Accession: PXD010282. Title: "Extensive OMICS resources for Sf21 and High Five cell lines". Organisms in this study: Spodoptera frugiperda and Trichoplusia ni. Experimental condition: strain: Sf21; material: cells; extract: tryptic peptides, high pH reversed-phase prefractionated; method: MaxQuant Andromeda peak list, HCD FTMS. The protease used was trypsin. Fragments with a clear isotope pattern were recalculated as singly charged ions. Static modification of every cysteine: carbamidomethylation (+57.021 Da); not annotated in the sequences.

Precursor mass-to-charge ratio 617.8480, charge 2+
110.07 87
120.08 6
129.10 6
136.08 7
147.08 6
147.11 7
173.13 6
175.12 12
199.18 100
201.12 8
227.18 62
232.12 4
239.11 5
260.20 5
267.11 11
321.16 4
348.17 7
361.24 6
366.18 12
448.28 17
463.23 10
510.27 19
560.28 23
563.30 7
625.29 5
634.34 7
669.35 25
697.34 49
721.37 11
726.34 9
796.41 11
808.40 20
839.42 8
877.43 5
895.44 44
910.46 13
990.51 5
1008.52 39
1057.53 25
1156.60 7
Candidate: LLLSSSADSTLK - firm, 99%
PTMs: none; Chemical formula: C53H95N13O20; Theoretical neutral mass: 1233.6816 Da; Mass error: -0.2 ppm; Share of listed intensity explained: 49%; Backbone bonds with an ion: 10 of 11; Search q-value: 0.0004; Observed mass: 1233.681 Da; Order taken from the database: none
Explained peaks: a2 199.18 | b2 227.18 | y9 895.44 | y10 1008.52 | y8 808.40 | y4 448.28 | y7 721.37 | internal LS 201.12 | y1 147.11 | y6 634.34 | y5 563.30 | internal LS-CO 173.13 | y3 361.24 | y1-H2O 129.10 | y10-H2O 990.51 | y2 260.20 | y9-H2O 877.43